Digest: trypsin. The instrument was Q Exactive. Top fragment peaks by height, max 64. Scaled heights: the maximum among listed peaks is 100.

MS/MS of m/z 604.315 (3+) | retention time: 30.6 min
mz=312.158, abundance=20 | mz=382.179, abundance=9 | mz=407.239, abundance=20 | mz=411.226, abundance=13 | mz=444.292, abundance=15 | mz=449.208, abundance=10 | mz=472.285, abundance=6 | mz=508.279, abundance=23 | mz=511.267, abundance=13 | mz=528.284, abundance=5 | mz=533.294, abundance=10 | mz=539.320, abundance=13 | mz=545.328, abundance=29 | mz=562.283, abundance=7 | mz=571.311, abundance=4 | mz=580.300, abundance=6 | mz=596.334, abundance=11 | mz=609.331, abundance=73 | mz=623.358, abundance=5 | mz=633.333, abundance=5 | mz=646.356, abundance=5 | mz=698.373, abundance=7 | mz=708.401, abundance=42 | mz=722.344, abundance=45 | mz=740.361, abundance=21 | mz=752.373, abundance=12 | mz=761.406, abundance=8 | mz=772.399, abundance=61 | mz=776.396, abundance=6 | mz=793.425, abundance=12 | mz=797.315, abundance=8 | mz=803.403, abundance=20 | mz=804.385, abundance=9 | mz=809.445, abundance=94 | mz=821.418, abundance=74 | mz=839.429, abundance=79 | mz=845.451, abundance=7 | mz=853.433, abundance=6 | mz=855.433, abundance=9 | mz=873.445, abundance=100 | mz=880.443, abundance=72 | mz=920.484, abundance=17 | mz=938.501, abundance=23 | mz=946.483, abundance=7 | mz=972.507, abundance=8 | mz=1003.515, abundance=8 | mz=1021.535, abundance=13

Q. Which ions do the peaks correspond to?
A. 873.445 y7 | 809.445 y7-CH4SO | 839.429 b8 | 821.418 b8-H2O | 609.331 y5 | 772.399 y6 | 722.344 b7-H2O | 708.401 y6-CH4SO | 938.501 b9 | 508.279 y4 | 740.361 b7 | 407.239 y3 | 312.158 internal-PDV | 920.484 b9-H2O | 411.226 internal-PDVV | 511.267 b10-H2O++ | 1021.535 b10-H2O | 382.179 b4-H2O | 855.433 y7-H2O | 972.507 y8 | 528.284 b5 | 633.333 y11-H2O++

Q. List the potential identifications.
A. ENGVKPDVVTYTTLM[Oxidation]K
Confidence in the match: secure, 99%

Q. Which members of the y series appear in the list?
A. y3, y4, y5, y6, y7 and y8.

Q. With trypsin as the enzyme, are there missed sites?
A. None were missed.

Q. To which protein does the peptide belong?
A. Pentatricopeptide repeat-containing protein At5g42310, chloroplastic (CRP1, Q8L844), residues 647 to 662 (shared; other genes: 3).

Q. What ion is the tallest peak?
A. m/z 873.445 represents y7, namely the last 7 residues (TYTTLMK), charge 1+.